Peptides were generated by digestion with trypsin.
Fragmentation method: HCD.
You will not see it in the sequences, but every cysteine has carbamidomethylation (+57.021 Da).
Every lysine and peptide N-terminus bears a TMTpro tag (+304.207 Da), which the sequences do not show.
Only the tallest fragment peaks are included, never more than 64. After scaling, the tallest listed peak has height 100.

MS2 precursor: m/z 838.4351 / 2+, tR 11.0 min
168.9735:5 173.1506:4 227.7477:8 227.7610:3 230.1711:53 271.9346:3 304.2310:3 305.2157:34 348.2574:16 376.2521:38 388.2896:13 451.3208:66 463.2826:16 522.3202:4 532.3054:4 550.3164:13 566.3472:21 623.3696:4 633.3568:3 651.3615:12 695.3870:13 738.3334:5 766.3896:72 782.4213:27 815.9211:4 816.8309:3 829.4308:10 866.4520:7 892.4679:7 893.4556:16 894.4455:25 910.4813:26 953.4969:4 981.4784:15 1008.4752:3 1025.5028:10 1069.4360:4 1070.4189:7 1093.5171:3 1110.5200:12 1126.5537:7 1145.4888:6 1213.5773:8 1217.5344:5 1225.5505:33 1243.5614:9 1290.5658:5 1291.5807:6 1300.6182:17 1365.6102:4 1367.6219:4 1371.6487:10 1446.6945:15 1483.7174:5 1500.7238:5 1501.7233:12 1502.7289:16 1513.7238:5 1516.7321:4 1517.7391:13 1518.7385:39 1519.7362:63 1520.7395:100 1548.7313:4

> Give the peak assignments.
305.2157 cleaved tag | 348.2574 a1 | 376.2521 b1 | 451.3208 y1 | 463.2826 b2 | 522.3202 a3 | 532.3054 b3-H2O | 550.3164 b3 | 566.3472 y2 | 623.3696 a4 | 633.3568 b4-H2O | 651.3615 b4 | 695.3870 y3 | 766.3896 b5 | 782.4213 y4 | 829.4308 parent-H2O^2 | 866.4520 a6 | 892.4679 y5-H2O | 893.4556 y5-NH3 | 894.4455 b6 | 910.4813 y5 | 981.4784 b7 | 1008.4752 y6-NH3 | 1025.5028 y6 | 1110.5200 b8 | 1126.5537 y7 | 1213.5773 y8 | 1225.5505 b9 | 1300.6182 y9

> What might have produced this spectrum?
ASSTDQSEDK, probability 99%

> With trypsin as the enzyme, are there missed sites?
No, none.

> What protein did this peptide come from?
BTB/POZ domain-containing protein KCTD12 (KCTD12, Q96CX2), residues 303 to 312.

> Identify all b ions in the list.
b1, b2, b3, b4, b5, b6, b7, b8 and b9.

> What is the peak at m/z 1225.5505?
m/z 1225.5505: b9, the first 9 residues (ASSTDQSED), charge 1+.